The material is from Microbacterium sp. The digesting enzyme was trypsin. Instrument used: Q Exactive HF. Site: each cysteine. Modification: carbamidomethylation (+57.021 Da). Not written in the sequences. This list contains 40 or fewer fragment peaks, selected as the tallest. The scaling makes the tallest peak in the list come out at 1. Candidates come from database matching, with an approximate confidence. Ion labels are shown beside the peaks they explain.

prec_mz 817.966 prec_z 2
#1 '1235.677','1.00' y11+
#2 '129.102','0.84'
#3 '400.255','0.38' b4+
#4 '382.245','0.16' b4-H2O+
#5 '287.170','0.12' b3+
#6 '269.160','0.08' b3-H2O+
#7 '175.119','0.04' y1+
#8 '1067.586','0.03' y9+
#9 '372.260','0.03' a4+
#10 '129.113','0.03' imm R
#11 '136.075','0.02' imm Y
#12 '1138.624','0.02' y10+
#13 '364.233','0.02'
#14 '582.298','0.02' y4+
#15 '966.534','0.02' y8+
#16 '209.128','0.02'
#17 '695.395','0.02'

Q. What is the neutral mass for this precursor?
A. By the relation M = (m/z − 1.00728) × 2, M is 1633.917 Da.

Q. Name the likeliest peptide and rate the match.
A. GTKIPATVTALPFYR
Assignment confidence: 0.99
Close rivals: nothing close

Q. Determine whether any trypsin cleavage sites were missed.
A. 1, after K3.

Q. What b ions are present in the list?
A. b3 and b4.